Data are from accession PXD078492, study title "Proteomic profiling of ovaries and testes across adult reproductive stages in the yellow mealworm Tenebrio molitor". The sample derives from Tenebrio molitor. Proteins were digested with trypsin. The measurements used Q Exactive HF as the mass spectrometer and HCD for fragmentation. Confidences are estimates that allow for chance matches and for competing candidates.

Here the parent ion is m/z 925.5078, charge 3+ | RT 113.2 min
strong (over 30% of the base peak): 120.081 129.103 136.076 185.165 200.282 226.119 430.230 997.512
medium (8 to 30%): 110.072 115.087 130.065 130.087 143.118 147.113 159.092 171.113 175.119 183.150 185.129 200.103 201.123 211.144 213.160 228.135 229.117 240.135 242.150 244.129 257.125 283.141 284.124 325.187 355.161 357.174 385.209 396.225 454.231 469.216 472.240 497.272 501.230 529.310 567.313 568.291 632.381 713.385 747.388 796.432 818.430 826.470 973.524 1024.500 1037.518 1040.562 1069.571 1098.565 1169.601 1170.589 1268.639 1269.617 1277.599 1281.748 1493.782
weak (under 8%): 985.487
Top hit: VID[Carbamidomethyl]SLQLVDKIPQVATPANWVPGEK
ID confidence: tentative
Close rivals: [Carbamidomethyl]-VIDSLQLVDKIPQVATPANWVPGEK (doubtful)
Taxon: Tenebrio molitor | Observed mass: 2773.502 Da
Peaks accounted for for the leading candidate:
y1-H2O: 129.10
y1-NH3: 130.09
int VA-CO: 143.12
y1: 147.11
immonium W: 159.09
int VA: 171.11
int IP-CO: 183.15
a2: 185.17
int SL: 201.12
int IP: 211.14
b2: 213.16
int PQ: 226.12
int QV: 228.14
int LQ: 242.15
int DK: 244.13
int PAN: 283.14
int PGE: 284.12
int PQV: 325.19
b3: 385.21
int PQVA: 396.23
y4: 430.23
b4-H2O: 454.23
b4: 472.24
int PQVAT: 497.27
int D[Carbamidomethyl]SLQ: 501.23
b5-H2O: 567.31
int PANWV: 568.29
b11-H2O(2+): 632.38
b6: 713.39
y14(2+): 747.39
b7: 826.47
y9: 997.51
b9: 1040.56
y10: 1098.57
y11: 1169.60
b11: 1281.75
y14: 1493.78